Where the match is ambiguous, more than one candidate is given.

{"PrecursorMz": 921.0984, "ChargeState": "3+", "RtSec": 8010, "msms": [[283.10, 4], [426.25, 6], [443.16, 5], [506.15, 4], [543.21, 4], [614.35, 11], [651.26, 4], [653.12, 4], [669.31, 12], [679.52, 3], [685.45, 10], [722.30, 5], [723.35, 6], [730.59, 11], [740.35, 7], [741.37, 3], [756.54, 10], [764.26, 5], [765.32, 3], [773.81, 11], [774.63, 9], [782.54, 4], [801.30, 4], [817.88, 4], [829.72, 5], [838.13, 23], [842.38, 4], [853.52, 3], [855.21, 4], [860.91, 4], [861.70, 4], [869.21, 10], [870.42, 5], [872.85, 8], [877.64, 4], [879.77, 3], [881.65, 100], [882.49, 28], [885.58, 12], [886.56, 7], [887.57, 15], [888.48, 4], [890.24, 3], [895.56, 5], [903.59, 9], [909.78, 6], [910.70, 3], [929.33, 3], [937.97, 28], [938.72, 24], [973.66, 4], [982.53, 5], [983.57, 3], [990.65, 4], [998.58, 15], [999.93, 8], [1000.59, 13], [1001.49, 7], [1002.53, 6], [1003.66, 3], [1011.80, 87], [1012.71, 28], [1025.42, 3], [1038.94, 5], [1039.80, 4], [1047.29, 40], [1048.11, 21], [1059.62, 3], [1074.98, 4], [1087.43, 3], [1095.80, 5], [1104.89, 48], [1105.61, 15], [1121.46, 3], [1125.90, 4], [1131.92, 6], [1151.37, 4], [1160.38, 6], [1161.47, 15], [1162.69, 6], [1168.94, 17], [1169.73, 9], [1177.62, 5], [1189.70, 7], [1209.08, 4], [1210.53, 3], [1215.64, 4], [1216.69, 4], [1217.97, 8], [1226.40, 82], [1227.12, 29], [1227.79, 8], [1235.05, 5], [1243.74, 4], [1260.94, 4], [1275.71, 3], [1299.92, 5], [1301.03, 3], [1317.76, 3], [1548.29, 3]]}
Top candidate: YFDQDAFLSQSGQLYLEAAAMAHGK, probability 99%
PTMs: none | Calculated mass: 2760.2854 Da | Precursor mass error: -4.3 ppm | Intensity explained: 57% | Cleavages seen: 16 of 24 | Protein match: Asparagine--tRNA ligase (asnS, A6QH05) | Position in protein: 173-197 | Species: Staphylococcus aureus | Observed mass: 2760.273 Da | Stretches of unproven order: Y1-F2, G12-L14, A20-K25
Assignments: 426.25 -> b3; 614.35 -> y6; 669.31 -> b5; 685.45 -> y7; 723.35 -> b6-NH3; 730.59 -> y14 2+; 740.35 -> b6; 741.37 -> b6 isotope; 756.54 -> y8; 838.13 -> y16 2+; 881.65 -> y17 2+; 885.58 -> y9; 886.56 -> y9 isotope; 887.57 -> b7; 888.48 -> b7 isotope; 937.97 -> y18 2+; 982.53 -> b8-H2O; 998.58 -> y10; 1000.59 -> b8; 1001.49 -> b8 isotope; 1011.80 -> y19 2+; 1047.29 -> y20 2+; 1087.43 -> b9; 1104.89 -> y21 2+; 1161.47 -> y11; 1168.94 -> y22 2+; 1215.64 -> b10; 1216.69 -> b10 isotope; 1226.40 -> y23 2+

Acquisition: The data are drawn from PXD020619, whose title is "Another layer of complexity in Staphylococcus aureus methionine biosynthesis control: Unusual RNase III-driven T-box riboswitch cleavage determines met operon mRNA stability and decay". The sample originates from Staphylococcus aureus subsp. aureus str. Newman. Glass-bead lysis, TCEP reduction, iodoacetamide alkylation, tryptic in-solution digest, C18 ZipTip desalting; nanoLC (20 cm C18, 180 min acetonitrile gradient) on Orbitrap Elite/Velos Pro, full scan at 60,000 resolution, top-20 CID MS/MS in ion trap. Conditions of this sample: strain: Newman; material: cells; medium: chemically defined medium without methionine; treatment: methionine addition after methionine deprivation; dose: 10 mM methionine; time: 240 min after methionine addition; method: Orbitrap Elite, label-free. Enzyme: trypsin. Ions fragmented via CID. Fragments were measured at unit resolution, so match them within 0.5 m/z.